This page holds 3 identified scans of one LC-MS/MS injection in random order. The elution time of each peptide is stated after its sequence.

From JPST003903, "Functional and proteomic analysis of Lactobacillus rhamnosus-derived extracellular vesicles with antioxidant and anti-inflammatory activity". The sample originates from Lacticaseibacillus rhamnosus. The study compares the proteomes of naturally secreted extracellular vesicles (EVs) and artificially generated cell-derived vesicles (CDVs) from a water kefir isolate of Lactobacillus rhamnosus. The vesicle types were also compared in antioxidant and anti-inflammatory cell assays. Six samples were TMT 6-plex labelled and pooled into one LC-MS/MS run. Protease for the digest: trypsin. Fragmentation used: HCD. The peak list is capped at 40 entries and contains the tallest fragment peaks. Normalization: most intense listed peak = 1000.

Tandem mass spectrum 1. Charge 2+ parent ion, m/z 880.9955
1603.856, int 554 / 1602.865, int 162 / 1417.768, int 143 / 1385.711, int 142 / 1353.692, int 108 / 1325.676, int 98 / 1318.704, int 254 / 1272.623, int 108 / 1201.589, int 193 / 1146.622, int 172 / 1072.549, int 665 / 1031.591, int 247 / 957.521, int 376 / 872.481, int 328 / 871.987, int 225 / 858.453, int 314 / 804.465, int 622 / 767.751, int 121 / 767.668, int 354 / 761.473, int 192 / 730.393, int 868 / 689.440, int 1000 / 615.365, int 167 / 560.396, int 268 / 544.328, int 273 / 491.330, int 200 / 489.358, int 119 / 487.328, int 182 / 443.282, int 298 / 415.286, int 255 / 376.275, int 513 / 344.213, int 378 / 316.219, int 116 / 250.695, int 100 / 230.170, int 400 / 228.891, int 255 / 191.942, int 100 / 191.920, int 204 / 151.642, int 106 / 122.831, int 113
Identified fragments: y1 = 376.275 | y2 = 489.358 | y3 = 560.396 | y4 = 689.440 | y5 = 804.465 | y7 = 1031.591 | y8 = 1146.622 | y10 = 1318.704 | y11 = 1417.768 | b1 = 344.213 | b2 = 443.282 | b3 = 544.328 | b4 = 615.365 | b5 = 730.393 | b6 = 858.453 | b7 = 957.521 | b8 = 1072.549 | b9 = 1201.589 | b10 = 1272.623 | b11 = 1385.711 | a1 = 316.219 | a2 = 415.286 | precursor-H2O^2 = 871.987 | precursor-NH3^2 = 872.481 | tag ion = 230.170
Candidates:
1. [TMT6plex]-NVTADQVN[Deamidated]EAIK[TMT6plex] (prob. 0.99)
RT: 73.2 min

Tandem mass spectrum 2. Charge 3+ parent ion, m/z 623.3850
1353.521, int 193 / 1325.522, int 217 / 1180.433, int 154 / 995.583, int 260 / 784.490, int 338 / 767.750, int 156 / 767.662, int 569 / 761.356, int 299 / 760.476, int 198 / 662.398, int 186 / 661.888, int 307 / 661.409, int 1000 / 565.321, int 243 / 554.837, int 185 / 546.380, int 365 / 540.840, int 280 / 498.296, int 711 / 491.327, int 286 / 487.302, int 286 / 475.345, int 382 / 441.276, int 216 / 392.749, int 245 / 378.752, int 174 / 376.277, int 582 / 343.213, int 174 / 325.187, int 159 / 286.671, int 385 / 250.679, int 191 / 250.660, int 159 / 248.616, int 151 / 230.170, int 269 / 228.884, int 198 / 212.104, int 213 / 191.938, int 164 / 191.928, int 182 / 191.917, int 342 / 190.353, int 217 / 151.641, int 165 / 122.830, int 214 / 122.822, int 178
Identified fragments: y1 = 376.277 | y2 = 475.345 | y3 = 546.380 | y4 = 661.409 | y5 = 760.476 | b3^2 = 286.671 | b4^2 = 343.213 | b5 = 784.490 | b5^2 = 392.749 | b6^2 = 441.276 | b7 = 995.583 | b7^2 = 498.296 | b8^2 = 554.837 | b10^2 = 661.888 | internal PN = 212.104 | internal PNL = 325.187 | tag ion = 230.170
Candidates:
1. [TMT6plex]-RADLVPNLVN[Deamidated]AVK[TMT6plex] (prob. 0.99)
RT: 120.0 min

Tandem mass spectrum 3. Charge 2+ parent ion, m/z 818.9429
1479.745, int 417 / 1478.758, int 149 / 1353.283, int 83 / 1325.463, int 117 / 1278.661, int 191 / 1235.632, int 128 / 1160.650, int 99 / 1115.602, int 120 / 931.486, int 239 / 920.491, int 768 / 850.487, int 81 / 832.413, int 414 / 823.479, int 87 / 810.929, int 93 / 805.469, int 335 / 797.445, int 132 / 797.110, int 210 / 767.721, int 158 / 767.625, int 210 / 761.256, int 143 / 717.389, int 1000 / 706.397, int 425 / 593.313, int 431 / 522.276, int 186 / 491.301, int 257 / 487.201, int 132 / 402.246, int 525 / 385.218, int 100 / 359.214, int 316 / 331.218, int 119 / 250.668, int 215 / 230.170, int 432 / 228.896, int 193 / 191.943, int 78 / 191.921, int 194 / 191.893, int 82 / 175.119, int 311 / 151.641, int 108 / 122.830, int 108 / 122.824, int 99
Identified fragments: y1 = 175.119 | y3 = 402.246 | y6 = 717.389 | y7 = 832.413 | y8 = 931.486 | y10 = 1115.602 | y11 = 1278.661 | b1 = 359.214 | b2 = 522.276 | b3 = 593.313 | b4 = 706.397 | b5 = 805.469 | b6 = 920.491 | b9 = 1235.632 | y3-NH3 = 385.218 | a1 = 331.218 | tag ion = 230.170
Candidates:
1. [TMT6plex]-EYAIVN[Deamidated]LSDLNR (prob. 0.99)
RT: 123.1 min